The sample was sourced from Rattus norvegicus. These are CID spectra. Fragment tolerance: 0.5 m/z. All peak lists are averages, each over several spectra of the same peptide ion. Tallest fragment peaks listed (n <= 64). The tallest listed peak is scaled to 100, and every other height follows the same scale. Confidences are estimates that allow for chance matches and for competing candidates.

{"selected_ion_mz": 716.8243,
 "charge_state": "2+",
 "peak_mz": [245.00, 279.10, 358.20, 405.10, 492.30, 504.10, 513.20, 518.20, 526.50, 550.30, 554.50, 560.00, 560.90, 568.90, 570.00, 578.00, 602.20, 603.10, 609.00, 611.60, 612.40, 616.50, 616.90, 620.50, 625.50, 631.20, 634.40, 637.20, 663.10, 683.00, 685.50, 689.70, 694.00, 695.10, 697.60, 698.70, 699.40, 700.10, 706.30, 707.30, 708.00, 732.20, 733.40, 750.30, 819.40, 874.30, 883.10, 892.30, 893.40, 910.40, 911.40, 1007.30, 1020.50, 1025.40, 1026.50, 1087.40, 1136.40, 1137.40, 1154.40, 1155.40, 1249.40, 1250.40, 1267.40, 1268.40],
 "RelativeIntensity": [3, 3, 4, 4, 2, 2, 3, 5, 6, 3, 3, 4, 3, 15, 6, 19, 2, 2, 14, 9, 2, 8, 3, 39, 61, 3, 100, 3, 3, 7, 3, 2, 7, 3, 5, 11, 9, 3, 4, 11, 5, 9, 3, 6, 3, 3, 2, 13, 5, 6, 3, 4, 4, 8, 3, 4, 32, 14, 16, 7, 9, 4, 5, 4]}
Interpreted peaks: y(2) +LF at 279.10, y(8) at 1020.50, y(10)²⁺ +PV at 609.00, b(5) at 550.30, b(6) +S at 637.20, b(7) +I at 750.30, b(8) +C(+57.02) at 910.40, b(9) +D at 1025.40, b(10) +E at 1154.40, b(10)²⁺ at 578.00, b(11) +L at 1267.40, b(11)²⁺ at 634.40, b(7)-H2O at 732.20, b(8)-H2O at 892.30, b(9)-H2O at 1007.30, b(10)-H2O at 1136.40, b(10)-H2O²⁺ at 568.90, b(11)-H2O at 1249.40, b(11)-H2O²⁺ at 625.50, b(8)-H2O 13C at 893.40, b(8) 13C at 911.40, b(9) 13C at 1026.50, b(10)-H2O 13C at 1137.40, b(10) 13C at 1155.40, b(11)-H2O 13C at 1250.40, b(11) 13C at 1268.40
Interpretation: ESPVHSIC(+57.02)DELF
Posterior probability: 99%
Intensity explained: 65%
Bonds covered: 9 of 11
From protein: Fructose-1,6-bisphosphatase 1 (Fbp1, P19112)
Protein's organism: Rattus norvegicus